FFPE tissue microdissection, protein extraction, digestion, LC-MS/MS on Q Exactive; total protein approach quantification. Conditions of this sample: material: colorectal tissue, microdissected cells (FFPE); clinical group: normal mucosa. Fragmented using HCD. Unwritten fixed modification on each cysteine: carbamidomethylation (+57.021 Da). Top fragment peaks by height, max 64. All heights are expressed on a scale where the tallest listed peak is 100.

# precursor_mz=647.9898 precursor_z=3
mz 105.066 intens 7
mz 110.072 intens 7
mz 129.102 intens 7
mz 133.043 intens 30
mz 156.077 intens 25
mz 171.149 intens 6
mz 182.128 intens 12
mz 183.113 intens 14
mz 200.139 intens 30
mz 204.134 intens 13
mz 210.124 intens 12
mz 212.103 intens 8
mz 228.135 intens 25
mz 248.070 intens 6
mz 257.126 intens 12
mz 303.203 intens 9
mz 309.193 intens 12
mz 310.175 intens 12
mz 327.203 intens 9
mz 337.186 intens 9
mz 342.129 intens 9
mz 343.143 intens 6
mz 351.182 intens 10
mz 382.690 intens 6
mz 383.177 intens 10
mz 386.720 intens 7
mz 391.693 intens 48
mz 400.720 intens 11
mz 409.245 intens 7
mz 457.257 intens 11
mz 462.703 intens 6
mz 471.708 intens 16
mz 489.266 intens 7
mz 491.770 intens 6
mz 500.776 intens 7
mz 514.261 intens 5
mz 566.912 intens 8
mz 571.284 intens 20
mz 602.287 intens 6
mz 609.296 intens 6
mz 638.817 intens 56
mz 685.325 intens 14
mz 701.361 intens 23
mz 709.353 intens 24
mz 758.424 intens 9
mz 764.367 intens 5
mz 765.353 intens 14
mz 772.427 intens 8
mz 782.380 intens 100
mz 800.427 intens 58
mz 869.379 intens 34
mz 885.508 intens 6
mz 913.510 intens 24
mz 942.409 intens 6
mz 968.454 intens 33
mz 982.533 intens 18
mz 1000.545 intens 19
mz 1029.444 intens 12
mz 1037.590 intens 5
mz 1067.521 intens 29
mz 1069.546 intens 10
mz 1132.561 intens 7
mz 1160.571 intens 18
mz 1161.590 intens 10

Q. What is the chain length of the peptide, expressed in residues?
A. 18 residues long.

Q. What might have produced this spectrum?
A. TSQREVVLSCPNGGSLTH
Conf.: 0.99

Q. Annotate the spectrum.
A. 156.077 = y1+, 257.126 = y2+, 514.261 = y5+, 571.284 = y6+, 685.325 = y7+, 782.380 = y8+, 391.693 = y8++, 942.409 = y9+, 471.708 = y9++, 1029.444 = y10+, 602.287 = b5+, 701.361 = b6+, 351.182 = b6++, 800.427 = b7+, 400.720 = b7++, 913.510 = b8+, 457.257 = b8++, 1000.545 = b9+, 500.776 = b9++, 1160.571 = b10+, 764.367 = y8-H2O+, 765.353 = y8-NH3+, 382.690 = y8-H2O++, 383.177 = y8-NH3++, 462.703 = y9-H2O++, 982.533 = b9-H2O+, 491.770 = b9-H2O++, 772.427 = a7+, 212.103 = PN internal, 248.070 = SC internal, 110.072 = imm. H, 133.043 = imm. C(cam)

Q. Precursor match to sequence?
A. +5.2 ppm, based on a calculated m/z of 647.9864.